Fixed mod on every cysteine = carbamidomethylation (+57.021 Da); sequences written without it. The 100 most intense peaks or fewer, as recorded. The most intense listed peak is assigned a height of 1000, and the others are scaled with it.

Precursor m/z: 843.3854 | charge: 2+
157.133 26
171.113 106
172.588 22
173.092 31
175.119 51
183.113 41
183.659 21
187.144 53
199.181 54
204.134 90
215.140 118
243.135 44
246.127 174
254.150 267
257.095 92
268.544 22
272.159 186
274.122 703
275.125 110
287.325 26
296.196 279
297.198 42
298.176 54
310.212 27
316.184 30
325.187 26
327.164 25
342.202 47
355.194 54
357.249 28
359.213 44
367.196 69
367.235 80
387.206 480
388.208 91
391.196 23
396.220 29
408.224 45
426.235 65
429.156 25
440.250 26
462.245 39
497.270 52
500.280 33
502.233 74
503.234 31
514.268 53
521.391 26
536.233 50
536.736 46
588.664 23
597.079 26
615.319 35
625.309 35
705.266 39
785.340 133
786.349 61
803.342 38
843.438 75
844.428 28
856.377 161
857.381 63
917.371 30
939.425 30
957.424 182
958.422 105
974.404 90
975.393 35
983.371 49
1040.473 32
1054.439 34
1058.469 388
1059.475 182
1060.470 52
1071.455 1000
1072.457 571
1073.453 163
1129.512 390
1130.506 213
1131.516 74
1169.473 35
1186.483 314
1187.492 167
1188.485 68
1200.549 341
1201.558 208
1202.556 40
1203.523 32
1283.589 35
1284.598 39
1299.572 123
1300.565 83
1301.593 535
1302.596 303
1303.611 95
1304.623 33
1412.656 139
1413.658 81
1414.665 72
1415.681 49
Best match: LCLIDPGNCEFYGK - 99%
Modified residues: only the fixed ones; Elemental formula: C74H112N18O23S2; Matched intensity: 45%; Cleavages seen: 10 of 13; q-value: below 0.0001; Precursor neutral mass: 1684.756 Da; Residues whose order the peaks leave open: L1-C2, C9-E10, G13-K14
Assignments: y2 = 204.134 | y3 = 367.196 | y4 = 514.268 | y6 = 803.342 | y7 = 917.371 | y8 = 974.404 | y9 = 1071.455 | y9²⁺ = 536.233 | y10 = 1186.483 | y11 = 1299.572 | y12 = 1412.656 | b2 = 274.122 | b3 = 387.206 | b5 = 615.319 | y9-NH3 = 1054.439 | a2 = 246.127 | a3 = 359.213 | internal LID = 342.202 | internal PGNC = 429.156 | internal CLID = 502.233 | internal PGNCEF = 705.266 | b2 isotope = 275.125 | b3 isotope = 388.208 | internal CLID isotope = 503.234 | y9²⁺ isotope = 536.736 | y9 isotope = 1072.457 | y9 2nd isotope = 1073.453 | y10 isotope = 1187.492 | y10 2nd isotope = 1188.485 | y11 isotope = 1300.565 | y12 isotope = 1413.658 | y12 2nd isotope = 1414.665

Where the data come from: organism=Aquifex aeolicus. Sample conditions: strain: VF5; material: cells; medium: SME mineral medium with H2/CO2 and thiosulfate; time: late exponential phase; extract: soluble fraction. Proteins were cut into peptides with trypsin. Spectra from Q Exactive, fragmentation method HCD.